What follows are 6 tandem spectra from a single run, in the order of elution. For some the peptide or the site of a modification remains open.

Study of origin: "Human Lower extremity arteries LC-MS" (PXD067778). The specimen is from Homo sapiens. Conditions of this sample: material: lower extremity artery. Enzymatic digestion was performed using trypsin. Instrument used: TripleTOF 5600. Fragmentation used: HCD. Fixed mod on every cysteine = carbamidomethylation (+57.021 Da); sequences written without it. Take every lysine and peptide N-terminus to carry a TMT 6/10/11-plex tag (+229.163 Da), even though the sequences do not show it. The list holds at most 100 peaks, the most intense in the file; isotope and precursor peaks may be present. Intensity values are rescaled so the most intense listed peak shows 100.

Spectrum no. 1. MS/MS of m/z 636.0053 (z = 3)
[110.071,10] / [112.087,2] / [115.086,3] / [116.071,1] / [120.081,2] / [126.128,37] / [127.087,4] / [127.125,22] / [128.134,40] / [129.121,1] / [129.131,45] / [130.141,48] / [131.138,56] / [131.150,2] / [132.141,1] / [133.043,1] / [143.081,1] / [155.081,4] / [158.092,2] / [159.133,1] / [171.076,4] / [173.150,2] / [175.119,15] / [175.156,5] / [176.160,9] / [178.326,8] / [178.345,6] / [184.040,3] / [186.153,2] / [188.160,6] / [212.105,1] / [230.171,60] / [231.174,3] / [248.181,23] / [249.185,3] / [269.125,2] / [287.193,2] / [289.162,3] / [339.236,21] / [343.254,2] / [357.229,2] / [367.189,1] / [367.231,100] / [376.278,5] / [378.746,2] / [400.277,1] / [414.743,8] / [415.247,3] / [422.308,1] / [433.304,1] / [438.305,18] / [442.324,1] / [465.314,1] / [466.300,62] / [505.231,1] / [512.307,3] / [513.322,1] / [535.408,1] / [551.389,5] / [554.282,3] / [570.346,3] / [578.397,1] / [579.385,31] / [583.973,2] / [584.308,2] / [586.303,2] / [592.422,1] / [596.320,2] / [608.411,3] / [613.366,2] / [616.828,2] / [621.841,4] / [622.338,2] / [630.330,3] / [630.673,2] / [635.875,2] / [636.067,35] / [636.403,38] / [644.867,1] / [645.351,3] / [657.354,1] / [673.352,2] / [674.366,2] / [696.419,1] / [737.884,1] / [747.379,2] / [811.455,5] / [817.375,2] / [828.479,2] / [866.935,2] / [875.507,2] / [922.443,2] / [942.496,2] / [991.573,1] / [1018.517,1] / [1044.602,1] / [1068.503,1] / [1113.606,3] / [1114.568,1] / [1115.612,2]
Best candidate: IVRDDMLCAGNTRR, 90%
Formula: C74[13C]4H137N26[15N]O24S2 | Stretches of unproven order: R3-D4, M6-C8, A9-R13
Assigned peaks: 112.09 [imm(R-NH3)], 126.13 [reporter ion], 127.13 [reporter ion], 128.13 [reporter ion], 129.13 [reporter ion], 130.14 [reporter ion], 131.14 [reporter ion], 131.15 [reporter ion], 132.14 [reporter ion iso1], 133.04 [imm(C(cam))], 158.09 [y1-NH3], 175.12 [y1], 230.17 [tag ion], 231.17 [tag ion iso1], 343.25 [b1], 357.23 [b4^2], 414.74 [b5^2], 415.25 [b5^2 iso1], 442.32 [b2], 586.30 [y5-NH3], 616.83 [b8^2], 630.33 [prec-NH3^3], 674.37 [y6], 696.42 [b4-NH3], 811.46 [b5-NH3], 817.38 [y7-NH3], 828.48 [b5], 942.50 [b6-NH3]

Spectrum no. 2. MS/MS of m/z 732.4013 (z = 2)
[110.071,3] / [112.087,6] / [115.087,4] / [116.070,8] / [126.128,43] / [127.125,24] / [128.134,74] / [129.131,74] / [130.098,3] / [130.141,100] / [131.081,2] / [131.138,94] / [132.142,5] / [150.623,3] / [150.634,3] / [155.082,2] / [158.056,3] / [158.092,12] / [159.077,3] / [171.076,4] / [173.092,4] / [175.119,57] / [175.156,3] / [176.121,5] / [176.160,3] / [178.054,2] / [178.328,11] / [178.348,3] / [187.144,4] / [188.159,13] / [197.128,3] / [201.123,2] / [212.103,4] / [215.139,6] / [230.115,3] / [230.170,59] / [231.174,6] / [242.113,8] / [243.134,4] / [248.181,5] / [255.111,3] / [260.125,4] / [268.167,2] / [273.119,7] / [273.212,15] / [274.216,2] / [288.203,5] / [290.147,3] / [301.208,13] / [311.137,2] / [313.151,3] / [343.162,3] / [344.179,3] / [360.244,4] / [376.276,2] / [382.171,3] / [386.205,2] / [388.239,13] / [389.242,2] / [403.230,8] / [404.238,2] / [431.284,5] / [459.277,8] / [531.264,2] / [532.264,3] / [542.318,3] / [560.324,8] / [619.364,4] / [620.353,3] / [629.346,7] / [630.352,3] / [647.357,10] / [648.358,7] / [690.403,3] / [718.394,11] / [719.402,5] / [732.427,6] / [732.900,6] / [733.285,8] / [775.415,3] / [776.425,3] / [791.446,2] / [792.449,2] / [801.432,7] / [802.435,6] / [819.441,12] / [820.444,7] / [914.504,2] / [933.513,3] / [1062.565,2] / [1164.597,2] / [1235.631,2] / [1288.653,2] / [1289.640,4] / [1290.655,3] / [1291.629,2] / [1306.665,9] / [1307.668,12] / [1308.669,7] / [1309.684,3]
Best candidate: ASATSATLELDR, 99%
Formula: C58[13C]4H107N16[15N]O23 | From protein: Transforming growth factor beta-1-induced transcript 1 protein (TGFB1I1, O43294) | Stretches of unproven order: L8-E9
Assigned peaks: 112.09 [imm(R-NH3)], 126.13 [reporter ion], 127.13 [reporter ion], 128.13 [reporter ion], 129.13 [reporter ion], 130.14 [reporter ion], 131.08 [int(SA-CO)], 131.14 [reporter ion], 132.14 [reporter ion iso1], 155.08 [int(AT-H2O)], 158.09 [y1-NH3], 159.08 [int(SA)], 173.09 [int(AT)], 175.12 [y1], 176.12 [y1 iso1], 187.14 [int(TL-CO)], 197.13 [int(TL-H2O)], 215.14 [int(TL)], 230.17 [tag ion], 231.17 [tag ion iso1], 242.11 [int(SAT-H2O)], 243.13 [int(LE)], 260.13 [int(SAT)], 273.12 [y2-NH3], 273.21 [a1], 274.22 [a1 iso1], 290.15 [y2], 301.21 [b1], 344.18 [int(TLE)], 360.24 [a2], 386.21 [y3-NH3], 388.24 [b2], 389.24 [b2 iso1], 403.23 [y3], 431.28 [a3], 459.28 [b3], 542.32 [b4-H2O], 560.32 [b4], 619.36 [a5], 629.35 [b5-H2O], 630.35 [b5-H2O iso1], 647.36 [b5], 648.36 [b5 iso1], 690.40 [a6], 718.39 [b6], 719.40 [b6 iso1], 791.45 [a7], 792.45 [a7 iso1], 801.43 [b7-H2O], 802.44 [b7-H2O iso1], 819.44 [b7], 820.44 [b7 iso1]

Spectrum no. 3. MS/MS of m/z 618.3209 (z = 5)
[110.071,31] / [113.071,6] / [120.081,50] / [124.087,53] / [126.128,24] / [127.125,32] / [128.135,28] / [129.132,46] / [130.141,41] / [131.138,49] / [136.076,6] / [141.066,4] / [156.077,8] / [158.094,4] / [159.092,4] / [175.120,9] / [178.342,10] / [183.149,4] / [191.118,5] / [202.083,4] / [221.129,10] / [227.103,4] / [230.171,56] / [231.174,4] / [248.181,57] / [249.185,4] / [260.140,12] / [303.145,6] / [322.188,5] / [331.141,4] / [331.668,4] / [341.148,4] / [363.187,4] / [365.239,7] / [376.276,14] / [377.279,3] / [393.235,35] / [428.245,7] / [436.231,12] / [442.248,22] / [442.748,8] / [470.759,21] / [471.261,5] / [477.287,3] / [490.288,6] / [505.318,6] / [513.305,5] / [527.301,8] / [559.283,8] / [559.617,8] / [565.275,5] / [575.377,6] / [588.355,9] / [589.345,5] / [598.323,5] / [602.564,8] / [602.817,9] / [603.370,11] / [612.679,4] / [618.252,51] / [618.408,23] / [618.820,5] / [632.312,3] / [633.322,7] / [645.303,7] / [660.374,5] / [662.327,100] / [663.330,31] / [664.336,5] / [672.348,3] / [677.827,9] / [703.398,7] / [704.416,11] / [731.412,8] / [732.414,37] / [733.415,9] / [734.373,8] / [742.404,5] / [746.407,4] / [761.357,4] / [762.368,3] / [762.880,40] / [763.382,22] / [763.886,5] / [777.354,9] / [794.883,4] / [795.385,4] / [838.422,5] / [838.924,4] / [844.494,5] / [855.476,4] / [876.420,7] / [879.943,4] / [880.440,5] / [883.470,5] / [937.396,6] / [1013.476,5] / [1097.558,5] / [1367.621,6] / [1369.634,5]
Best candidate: GTFSQLSELHCDKLHVDPENFR, 90%
Formula: C130[13C]8H213N35[15N]2O41S | From protein: Hemoglobin subunit delta (HBD, P02042) | Stretches of unproven order: G1-H10, C11-L14
Assigned peaks: 110.07 [imm(H)], 120.08 [imm(F)], 126.13 [reporter ion], 127.13 [reporter ion], 128.14 [reporter ion], 129.13 [reporter ion], 130.14 [reporter ion], 131.14 [reporter ion], 158.09 [y1-NH3], 175.12 [y1], 230.17 [tag ion], 231.17 [tag ion iso1], 322.19 [y2], 331.67 [y5^2], 341.15 [int(PEN)], 436.23 [y3], 565.28 [y4], 633.32 [int(CDK)], 645.30 [y5-NH3], 662.33 [y5], 663.33 [y5 iso1], 664.34 [y5 iso2], 746.41 [int(CDKL)], 777.35 [y6], 876.42 [y7], 879.94 [y12^2], 880.44 [y12^2 iso1], 1013.48 [y8]

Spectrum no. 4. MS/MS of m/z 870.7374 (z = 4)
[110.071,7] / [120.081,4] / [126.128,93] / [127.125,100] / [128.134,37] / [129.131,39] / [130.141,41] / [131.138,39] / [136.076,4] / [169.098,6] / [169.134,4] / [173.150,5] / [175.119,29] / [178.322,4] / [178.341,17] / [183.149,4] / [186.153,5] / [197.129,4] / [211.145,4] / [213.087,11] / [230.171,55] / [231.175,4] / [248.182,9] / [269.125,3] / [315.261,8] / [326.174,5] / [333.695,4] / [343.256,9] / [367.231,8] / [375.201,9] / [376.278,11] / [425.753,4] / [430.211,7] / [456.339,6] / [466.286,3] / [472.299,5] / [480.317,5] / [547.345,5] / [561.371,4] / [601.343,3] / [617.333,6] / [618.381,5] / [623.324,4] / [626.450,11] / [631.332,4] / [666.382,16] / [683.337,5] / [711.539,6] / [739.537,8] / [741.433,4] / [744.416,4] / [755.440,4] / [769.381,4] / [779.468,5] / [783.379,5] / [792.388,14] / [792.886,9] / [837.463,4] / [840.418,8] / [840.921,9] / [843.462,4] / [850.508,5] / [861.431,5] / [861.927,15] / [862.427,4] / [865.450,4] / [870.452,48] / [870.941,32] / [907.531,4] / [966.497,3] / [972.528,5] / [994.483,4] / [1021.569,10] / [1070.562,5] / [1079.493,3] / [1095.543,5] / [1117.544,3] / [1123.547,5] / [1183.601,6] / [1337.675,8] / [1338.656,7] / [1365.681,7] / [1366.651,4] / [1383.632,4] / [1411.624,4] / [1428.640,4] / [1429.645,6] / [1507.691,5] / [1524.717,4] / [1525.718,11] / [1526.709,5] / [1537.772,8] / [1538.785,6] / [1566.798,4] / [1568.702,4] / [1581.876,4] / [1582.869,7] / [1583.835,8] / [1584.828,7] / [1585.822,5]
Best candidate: HIADLAGNPDLILPVPAFNVINGGSHAGNK, 90%
Formula: C151[13C]8H253N41[15N]2O44 | From protein: Beta-enolase (ENO3, P13929) | Stretches of unproven order: A3-D4, P9-D10, L11-I21, N22-S25, G28-N29
Assigned peaks: 110.07 [imm(H)], 120.08 [imm(F)], 126.13 [reporter ion], 127.13 [reporter ion], 128.13 [reporter ion], 129.13 [reporter ion], 130.14 [reporter ion], 131.14 [reporter ion], 230.17 [tag ion], 231.18 [tag ion iso1], 333.70 [b4^2], 367.23 [b1], 376.28 [y1], 425.75 [b6^2], 480.32 [b2], 547.35 [y3], 617.33 [b10^2], 618.38 [y4], 666.38 [b4], 755.44 [y5], 779.47 [b5], 850.51 [b6], 907.53 [b7], 1021.57 [b8], 1070.56 [y9]

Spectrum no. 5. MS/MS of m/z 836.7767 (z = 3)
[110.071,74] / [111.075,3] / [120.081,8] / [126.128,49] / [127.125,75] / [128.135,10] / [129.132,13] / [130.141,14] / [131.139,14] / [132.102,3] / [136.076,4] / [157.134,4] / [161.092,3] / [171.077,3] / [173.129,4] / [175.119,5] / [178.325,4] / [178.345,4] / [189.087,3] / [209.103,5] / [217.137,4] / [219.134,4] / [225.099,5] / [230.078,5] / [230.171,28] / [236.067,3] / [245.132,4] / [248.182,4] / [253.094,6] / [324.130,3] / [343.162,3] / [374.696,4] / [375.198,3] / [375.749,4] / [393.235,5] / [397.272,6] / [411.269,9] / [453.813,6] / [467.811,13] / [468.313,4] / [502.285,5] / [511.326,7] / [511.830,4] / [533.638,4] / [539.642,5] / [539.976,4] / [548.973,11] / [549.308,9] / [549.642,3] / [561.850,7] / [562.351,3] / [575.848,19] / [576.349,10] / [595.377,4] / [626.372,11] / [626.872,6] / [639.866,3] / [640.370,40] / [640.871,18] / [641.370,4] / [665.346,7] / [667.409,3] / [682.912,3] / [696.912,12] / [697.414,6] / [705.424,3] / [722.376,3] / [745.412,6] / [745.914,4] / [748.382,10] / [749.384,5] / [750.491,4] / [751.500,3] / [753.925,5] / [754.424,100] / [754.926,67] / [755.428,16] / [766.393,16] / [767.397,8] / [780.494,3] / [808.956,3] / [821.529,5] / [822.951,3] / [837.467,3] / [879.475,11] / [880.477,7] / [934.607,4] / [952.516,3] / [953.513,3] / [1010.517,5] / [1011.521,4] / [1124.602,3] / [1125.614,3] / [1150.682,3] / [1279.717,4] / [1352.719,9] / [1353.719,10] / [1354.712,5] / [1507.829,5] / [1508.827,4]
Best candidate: YKAISEELDHALNDMTSI, 99%
Formula: C104[13C]8H180N24[15N]2O36S | Stretches of unproven order: A11-T16
Assigned peaks: 110.07 [imm(H)], 111.08 [imm(H) iso1], 126.13 [reporter ion], 127.13 [reporter ion], 128.14 [reporter ion], 129.13 [reporter ion], 130.14 [reporter ion], 131.14 [reporter ion], 132.10 [y1], 136.08 [imm(Y)], 161.09 [int(TS-CO)], 171.08 [int(TS-H2O)], 189.09 [int(TS)], 209.10 [int(HA)], 219.13 [y2], 225.10 [int(DH-CO)], 230.08 [int(ND)], 230.17 [tag ion], 253.09 [int(DH)], 324.13 [int(DHA)], 343.16 [int(LND)], 375.75 [b2^2], 393.24 [b1], 411.27 [b3^2], 467.81 [b4^2], 468.31 [b4^2 iso1], 511.33 [b5^2], 511.83 [b5^2 iso1], 575.85 [b6^2], 576.35 [b6^2 iso1], 640.37 [b7^2], 640.87 [b7^2 iso1], 641.37 [b7^2 iso2], 696.91 [b8^2], 697.41 [b8^2 iso1], 745.41 [b9-H2O^2], 745.91 [b9-H2O^2 iso1], 750.49 [b2], 751.50 [b2 iso1], 754.42 [b9^2], 754.93 [b9^2 iso1], 755.43 [b9^2 iso2], 821.53 [b3], 822.95 [b10^2], 934.61 [b4], 1150.68 [b6], 1507.83 [b9], 1508.83 [b9 iso1]

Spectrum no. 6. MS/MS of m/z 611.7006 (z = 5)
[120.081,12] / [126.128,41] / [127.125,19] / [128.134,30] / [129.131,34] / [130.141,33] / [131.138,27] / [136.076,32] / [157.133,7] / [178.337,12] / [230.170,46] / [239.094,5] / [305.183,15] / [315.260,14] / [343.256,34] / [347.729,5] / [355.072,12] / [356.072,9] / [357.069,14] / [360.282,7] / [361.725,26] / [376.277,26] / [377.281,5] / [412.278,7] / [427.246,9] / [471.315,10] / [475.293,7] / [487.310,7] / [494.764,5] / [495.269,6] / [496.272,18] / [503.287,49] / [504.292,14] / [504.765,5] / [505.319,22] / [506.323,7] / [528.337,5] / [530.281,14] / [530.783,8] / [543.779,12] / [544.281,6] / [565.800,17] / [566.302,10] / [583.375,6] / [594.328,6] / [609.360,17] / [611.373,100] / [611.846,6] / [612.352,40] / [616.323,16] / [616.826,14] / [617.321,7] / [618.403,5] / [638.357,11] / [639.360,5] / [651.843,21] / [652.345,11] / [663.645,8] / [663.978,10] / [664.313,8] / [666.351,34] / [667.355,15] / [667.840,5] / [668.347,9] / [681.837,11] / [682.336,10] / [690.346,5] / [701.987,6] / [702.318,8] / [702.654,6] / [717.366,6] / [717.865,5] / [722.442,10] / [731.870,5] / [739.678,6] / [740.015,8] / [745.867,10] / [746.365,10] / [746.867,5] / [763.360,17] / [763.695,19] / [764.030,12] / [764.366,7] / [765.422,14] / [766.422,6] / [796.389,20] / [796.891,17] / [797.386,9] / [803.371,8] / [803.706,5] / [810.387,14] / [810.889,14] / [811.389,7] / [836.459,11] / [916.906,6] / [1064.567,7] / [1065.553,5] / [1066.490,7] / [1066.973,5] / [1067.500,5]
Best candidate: LCYVALDFEQEMAM[+15.9949]AASSSSLEK, 50%; alternatively LCYVALDFEQEM[+15.9949]AMAASSSSLEK, 40%
Same sequence; the site is what is uncertain.
From protein: POTE ankyrin domain family member I (POTEI, P0CG38)
Assigned peaks (top candidate): 120.08 [imm(F)], 126.13 [reporter ion], 127.13 [reporter ion], 128.13 [reporter ion], 129.13 [reporter ion], 130.14 [reporter ion], 131.14 [reporter ion], 136.08 [imm(Y)], 230.17 [tag ion], 315.26 [a1], 343.26 [b1], 376.28 [y1], 377.28 [y1 iso1], 475.29 [a2], 487.31 [y2-H2O], 503.29 [b2], 504.29 [b2 iso1], 505.32 [y2], 506.32 [y2 iso1], 618.40 [y3], 638.36 [a3], 639.36 [a3 iso1], 666.35 [b3], 667.36 [b3 iso1], 765.42 [b4], 766.42 [b4 iso1], 836.46 [b5], 1064.57 [b7]